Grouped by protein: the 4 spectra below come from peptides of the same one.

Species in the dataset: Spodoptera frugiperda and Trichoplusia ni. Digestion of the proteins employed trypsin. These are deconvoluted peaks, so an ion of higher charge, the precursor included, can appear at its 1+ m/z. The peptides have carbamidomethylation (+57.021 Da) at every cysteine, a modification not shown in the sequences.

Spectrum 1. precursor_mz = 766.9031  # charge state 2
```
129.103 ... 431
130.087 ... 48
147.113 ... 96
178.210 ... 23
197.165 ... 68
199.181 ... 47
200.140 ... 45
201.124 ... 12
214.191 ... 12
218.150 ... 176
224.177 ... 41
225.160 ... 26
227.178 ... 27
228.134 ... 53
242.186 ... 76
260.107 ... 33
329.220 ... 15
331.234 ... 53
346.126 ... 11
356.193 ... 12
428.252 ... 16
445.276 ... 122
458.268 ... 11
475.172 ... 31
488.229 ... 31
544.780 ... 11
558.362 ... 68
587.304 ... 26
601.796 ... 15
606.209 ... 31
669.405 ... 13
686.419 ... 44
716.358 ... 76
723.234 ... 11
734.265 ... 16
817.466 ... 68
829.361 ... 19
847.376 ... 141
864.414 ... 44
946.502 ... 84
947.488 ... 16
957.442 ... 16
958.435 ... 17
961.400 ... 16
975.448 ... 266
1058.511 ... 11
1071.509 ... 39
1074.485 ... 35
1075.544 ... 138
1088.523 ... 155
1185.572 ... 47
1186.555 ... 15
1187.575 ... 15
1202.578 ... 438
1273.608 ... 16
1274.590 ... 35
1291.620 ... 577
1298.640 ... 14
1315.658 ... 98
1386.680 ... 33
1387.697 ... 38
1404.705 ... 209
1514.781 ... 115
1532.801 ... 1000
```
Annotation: 147.113 = y1, 218.150 = y2, 331.234 = y3, 445.276 = y4, 558.362 = y5, 686.419 = y6, 817.466 = y7, 946.502 = y8, 1075.544 = y9, 1291.620 = y11, 1404.705 = y12, 242.186 = b2, 329.220 = b3, 458.268 = b4, 587.304 = b5, 847.376 = b7, 975.448 = b8, 488.229 = b8^2+, 1088.523 = b9, 1202.578 = b10, 601.796 = b10^2+, 1315.658 = b11, 1386.680 = b12, 129.103 = y1-18, 130.087 = y1-17, 200.140 = y2-18, 201.124 = y2-17, 428.252 = y4-17, 1058.511 = y9-17, 1187.575 = y10-17, 1273.608 = y11-18, 1274.590 = y11-17, 224.177 = b2-18, 225.160 = b2-17, 957.442 = b8-18, 1071.509 = b9-17, 1298.640 = b11-17, 214.191 = a2, 1532.801 = p, 228.134 = int. LN, 260.107 = int. MQ, 346.126 = int. SEE, 356.193 = int. QLN
Likeliest peptide: KLSEEEMQLNIAK, 99%

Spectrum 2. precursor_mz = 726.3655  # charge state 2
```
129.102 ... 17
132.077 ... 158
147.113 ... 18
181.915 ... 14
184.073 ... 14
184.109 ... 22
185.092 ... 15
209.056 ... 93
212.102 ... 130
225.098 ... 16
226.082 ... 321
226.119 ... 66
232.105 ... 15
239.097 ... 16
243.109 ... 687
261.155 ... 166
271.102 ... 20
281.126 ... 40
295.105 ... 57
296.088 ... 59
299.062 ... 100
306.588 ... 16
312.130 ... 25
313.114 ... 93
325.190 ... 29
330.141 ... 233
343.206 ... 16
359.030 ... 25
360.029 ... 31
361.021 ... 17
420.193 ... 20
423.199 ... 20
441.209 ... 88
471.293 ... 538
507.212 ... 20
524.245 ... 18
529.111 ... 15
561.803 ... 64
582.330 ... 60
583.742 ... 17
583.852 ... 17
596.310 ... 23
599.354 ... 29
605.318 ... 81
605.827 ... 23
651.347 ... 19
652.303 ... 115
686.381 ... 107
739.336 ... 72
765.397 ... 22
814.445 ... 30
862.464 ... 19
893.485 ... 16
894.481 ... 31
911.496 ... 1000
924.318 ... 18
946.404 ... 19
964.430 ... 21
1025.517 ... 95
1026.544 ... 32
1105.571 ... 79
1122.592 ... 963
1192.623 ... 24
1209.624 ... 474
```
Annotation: 147.113 = y1, 261.155 = y2, 471.293 = y4, 599.354 = y5, 686.381 = y6, 814.445 = y7, 911.496 = y8, 1122.592 = y10, 561.803 = y10^2+, 1209.624 = y11, 605.318 = y11^2+, 243.109 = b2, 330.141 = b3, 129.102 = y1-18, 582.330 = y5-17, 893.485 = y8-18, 894.481 = y8-17, 1105.571 = y10-17, 596.310 = y11-18^2+, 225.098 = b2-18, 226.082 = b2-17, 312.130 = b3-18, 313.114 = b3-17, 184.109 = int. PN-28, 185.092 = int. SP, 212.102 = int. PN, 226.119 = int. PQ, 325.190 = int. PIN, 441.209 = int. PQSQ, 524.245 = int. PNPQS, 651.347 = int. PQSQPI, 652.303 = int. PNPQSQ
Likeliest peptide: NQSPNPQSQPINK, 99%

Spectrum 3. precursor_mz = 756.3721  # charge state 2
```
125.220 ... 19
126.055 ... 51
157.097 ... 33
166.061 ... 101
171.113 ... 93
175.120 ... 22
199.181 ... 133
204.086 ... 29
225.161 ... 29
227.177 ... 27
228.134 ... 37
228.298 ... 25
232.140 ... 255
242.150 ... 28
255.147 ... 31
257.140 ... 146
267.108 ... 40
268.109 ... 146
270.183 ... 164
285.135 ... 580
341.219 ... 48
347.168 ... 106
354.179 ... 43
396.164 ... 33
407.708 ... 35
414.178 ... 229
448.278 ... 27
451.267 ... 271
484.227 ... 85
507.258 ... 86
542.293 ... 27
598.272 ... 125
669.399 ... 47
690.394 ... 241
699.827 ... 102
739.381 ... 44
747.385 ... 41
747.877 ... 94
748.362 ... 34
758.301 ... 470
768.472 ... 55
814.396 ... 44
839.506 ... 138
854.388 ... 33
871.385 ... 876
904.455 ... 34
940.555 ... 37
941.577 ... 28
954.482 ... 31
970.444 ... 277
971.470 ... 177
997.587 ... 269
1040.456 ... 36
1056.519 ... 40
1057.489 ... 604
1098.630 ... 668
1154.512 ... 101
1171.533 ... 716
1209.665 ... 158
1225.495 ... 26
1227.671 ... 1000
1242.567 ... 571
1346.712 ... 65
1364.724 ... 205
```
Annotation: 175.120 = y1, 232.140 = y2, 347.168 = y3, 484.227 = y4, 598.272 = y5, 758.301 = y6, 871.385 = y7, 970.444 = y8, 1057.489 = y9, 1171.533 = y10, 1242.567 = y11, 699.827 = y13^2+, 171.113 = b2, 270.183 = b3, 341.219 = b4, 542.293 = b6, 1040.456 = y9-17, 1154.512 = y10-17, 157.097 = int. GV, 228.134 = int. GVA
Likeliest peptide: LGVANSVLCNHDGR, 99%

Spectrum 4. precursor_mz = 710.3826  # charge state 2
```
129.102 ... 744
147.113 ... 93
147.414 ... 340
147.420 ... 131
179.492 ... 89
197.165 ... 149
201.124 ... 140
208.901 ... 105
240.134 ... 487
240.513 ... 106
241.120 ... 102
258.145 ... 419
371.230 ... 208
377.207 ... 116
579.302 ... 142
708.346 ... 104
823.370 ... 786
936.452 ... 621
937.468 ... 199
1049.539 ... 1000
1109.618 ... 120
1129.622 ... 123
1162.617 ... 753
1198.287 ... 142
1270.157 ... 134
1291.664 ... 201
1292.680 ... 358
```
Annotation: 147.113 = y1, 377.207 = y3, 579.302 = y5, 708.346 = y6, 823.370 = y7, 936.452 = y8, 1049.539 = y9, 1162.617 = y10, 1291.664 = y11, 258.145 = b2, 371.230 = b3, 129.102 = y1-18, 240.134 = b2-18, 241.120 = b2-17
Likeliest peptide: KELLIDETTTEK, 99%

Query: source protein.
25S rRNA (Cytosine-C(5))-methyltransferase nop2 (LOC113505801, A0A7E5WUC3, Trichoplusia ni).

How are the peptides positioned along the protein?
KELLIDETTTEK (31-42), KLSEEEMQLNIAK (244-256), LGVANSVLCNHDGR (470-483), NQSPNPQSQPINK (854-866).

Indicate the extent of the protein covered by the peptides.
Residue count: 52 covered of 919 total (6%).